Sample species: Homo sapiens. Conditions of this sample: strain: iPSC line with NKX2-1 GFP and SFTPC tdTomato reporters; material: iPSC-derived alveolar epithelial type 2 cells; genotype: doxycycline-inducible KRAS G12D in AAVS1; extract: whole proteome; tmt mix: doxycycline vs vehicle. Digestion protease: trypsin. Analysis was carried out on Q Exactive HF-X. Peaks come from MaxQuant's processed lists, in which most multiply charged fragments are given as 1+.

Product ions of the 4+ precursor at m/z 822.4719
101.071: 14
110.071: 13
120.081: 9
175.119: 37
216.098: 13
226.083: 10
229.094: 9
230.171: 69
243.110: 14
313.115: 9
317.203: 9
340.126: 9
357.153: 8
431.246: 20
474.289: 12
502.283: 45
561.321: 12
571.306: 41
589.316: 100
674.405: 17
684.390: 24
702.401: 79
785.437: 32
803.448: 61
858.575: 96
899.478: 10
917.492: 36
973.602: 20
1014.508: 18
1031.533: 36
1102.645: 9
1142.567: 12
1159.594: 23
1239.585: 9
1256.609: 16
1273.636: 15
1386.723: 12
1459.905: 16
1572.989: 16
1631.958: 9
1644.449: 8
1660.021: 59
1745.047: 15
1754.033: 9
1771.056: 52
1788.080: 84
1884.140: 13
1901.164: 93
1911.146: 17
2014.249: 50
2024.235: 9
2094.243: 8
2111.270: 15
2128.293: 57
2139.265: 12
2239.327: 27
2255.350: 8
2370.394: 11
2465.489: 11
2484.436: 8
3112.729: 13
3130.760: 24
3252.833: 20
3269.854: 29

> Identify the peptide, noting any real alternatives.
[+229.1629]-SNASLTNNQNLIQSLK[+229.1629]EDLNK[+229.1629]VR
Probability correct: 99%

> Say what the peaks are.
y1 (175.119) | y5 (858.575) | y6 (973.602) | y7 (1102.645) | y8 (1459.905) | y9 (1572.989) | y10 (1660.021) | y11 (1788.080) | y12 (1901.164) | y13 (2014.249) | y14 (2128.293) | y16 (2370.394) | y17 (2484.436) | b1 (317.203) | b2 (431.246) | b3 (502.283) | b4 (589.316) | b5 (702.401) | b6 (803.448) | b7 (917.492) | b8 (1031.533) | b9 (1159.594) | b10 (1273.636) | b11 (1386.723) | y11-NH3 (1771.056) | y12-NH3 (1884.140) | y14-NH3 (2111.270) | y15-NH3 (2239.327) | b4-H2O (571.306) | b5-H2O (684.390) | b6-H2O (785.437) | b7-H2O (899.478) | b8-NH3 (1014.508) | b9-NH3 (1142.567) | b10-NH3 (1256.609) | a3 (474.289) | a4 (561.321) | a5 (674.405) | int TN (216.098) | int NN (229.094) | int NQ (243.110) | int NNQ (357.153) | imm Q (101.071) | intact tag (230.171)

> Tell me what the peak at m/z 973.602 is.
The peak at m/z 973.602 is assigned to y6, which represents the last 6 residues (DLNKVR), charge 1+.

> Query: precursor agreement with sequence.
We calculate m/z 822.4726, so the error is -0.9 ppm.

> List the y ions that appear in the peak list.
y1, y5, y6, y7, y8, y9, y10, y11, y12, y13, y14, y16 and y17.